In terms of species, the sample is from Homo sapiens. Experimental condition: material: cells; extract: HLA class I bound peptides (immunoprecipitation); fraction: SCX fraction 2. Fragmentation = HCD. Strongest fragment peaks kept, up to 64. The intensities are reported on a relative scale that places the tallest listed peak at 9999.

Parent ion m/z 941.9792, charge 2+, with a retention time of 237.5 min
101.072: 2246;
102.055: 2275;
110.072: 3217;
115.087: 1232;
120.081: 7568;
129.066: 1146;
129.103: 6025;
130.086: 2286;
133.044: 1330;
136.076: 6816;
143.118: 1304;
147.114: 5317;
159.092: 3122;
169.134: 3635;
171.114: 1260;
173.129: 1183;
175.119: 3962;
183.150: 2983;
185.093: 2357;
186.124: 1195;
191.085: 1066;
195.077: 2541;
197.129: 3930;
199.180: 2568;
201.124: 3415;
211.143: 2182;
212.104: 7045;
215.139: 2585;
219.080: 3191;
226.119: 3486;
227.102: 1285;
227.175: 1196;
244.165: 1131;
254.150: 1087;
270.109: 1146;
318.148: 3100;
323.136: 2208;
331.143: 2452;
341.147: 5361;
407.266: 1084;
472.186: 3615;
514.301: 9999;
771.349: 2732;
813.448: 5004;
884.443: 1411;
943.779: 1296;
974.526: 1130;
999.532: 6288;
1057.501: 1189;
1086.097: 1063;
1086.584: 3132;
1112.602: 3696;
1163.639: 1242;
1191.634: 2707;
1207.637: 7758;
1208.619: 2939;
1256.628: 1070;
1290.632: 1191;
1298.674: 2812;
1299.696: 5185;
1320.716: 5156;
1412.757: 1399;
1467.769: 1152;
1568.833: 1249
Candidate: NPEMLWLWGELPQAAK - firm
Theoretical neutral mass: 1881.9447 Da
Precursor mass error: -0.5 ppm
Explained intensity: 40%
Backbone bonds with an ion: 8 of 15
Neutral mass: 1881.944 Da
Order not shown by the fragments: N1-P2, L5-W6, G9-L11, P12-A15
Fragment matches:
y1: 147.114
y5: 514.301
y8: 813.448
y9: 999.532
y10: 1112.602
b2: 212.104
b3: 341.147
b4: 472.186
b6: 771.349
b7: 884.443
y1-H2O: 129.103
y1-NH3: 130.086
y2-NH3: 201.124
b2-NH3: 195.077
b3-H2O: 323.136
imm Q: 101.072
imm E: 102.055
imm W: 159.092